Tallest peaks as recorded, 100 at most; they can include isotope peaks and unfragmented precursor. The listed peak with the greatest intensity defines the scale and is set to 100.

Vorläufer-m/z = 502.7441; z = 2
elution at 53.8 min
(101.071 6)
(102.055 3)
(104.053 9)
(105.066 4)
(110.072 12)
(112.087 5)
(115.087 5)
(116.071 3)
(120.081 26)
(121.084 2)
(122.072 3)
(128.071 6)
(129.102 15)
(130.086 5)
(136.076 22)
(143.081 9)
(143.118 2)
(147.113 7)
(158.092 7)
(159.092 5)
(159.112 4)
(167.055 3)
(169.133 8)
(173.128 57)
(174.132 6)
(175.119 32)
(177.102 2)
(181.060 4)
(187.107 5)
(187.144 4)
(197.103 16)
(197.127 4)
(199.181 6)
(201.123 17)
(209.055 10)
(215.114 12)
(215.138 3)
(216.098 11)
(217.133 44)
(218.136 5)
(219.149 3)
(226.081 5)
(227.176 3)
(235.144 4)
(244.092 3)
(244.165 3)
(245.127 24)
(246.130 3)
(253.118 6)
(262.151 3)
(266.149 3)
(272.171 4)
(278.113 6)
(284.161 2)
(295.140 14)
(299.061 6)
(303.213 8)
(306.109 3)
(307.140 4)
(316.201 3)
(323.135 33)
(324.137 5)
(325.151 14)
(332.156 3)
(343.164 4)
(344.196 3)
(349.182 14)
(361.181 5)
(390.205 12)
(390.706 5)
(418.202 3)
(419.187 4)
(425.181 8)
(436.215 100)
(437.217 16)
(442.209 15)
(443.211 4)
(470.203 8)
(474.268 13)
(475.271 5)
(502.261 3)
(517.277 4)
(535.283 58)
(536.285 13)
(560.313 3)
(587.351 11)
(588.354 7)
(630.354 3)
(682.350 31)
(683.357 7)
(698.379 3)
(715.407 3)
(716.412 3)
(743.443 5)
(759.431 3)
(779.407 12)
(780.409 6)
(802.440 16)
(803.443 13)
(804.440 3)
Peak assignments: 175.119: y1+, 262.151: y2+, 349.182: y3+, 436.215: y4+, 535.283: y5+, 682.350: y6+, 779.407: y7+, 390.205: y7++, 226.081: b2+, 323.135: b3+, 470.203: b4+, 158.092: y1-NH3+, 245.127: y2-NH3+, 332.156: y3-NH3+, 418.202: y4-H2O+, 419.187: y4-NH3+, 517.277: y5-H2O+, 209.055: b2-NH3+, 306.109: b3-NH3+, 295.140: a3+, 442.209: a4+, 159.112: VS-CO internal, 187.107: VS internal, 344.196: PFV internal, 101.071: imm Q, 112.087: imm R-NH3, 120.081: imm F, 121.084: imm F isotope, 246.130: y2-NH3+ isotope, 324.137: b3+ isotope, 390.706: y7++ isotope, 437.217: y4+ isotope, 443.211: a4+ isotope, 536.285: y5+ isotope, 683.357: y6+ isotope, 780.409: y7+ isotope
Peptide: [Gln->pyro-Glu]-QNPFVSSSR 99%
Modifications: cyclisation to pyroglutamate on the N-terminus; Explained intensity: 51%

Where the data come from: Taxon: Drosophila melanogaster. The sample was digested using trypsin. MS2 spectra: HCD, acquired on Q Exactive.